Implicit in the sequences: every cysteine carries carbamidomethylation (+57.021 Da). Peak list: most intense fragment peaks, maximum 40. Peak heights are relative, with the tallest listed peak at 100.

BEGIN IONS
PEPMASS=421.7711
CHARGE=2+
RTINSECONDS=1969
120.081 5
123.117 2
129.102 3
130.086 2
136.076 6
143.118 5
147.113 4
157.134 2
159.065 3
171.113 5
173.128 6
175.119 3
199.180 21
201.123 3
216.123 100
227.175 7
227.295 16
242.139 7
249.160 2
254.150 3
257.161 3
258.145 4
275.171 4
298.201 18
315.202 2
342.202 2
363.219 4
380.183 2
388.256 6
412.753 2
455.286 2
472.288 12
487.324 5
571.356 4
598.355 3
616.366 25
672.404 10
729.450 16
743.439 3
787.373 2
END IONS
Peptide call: ILEVLQK
Confidence: 35%
Could also be: IIEVLQK (confidence 30%); ILEVIQK (confidence 30%)
The I/L forms fit the peaks equally well.
Precursor neutral mass: 841.528 Da
Identified fragments, taking the likeliest candidate:
y1-H2O: 129.102
y1-NH3: 130.086
y1: 147.113
a2: 199.180
b2: 227.175
y2-H2O: 257.161
y2-NH3: 258.145
y2: 275.171
LEV internal: 342.202
y3: 388.256
b4: 455.286
y4: 487.324
y5-H2O: 598.355
y5: 616.366
y6: 729.450

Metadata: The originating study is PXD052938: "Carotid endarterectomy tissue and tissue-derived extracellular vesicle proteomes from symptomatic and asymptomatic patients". Origin (species): Homo sapiens. Proteolytic enzyme: trypsin. The instrument in this experiment was Orbitrap Exploris 480; ions were fragmented by HCD.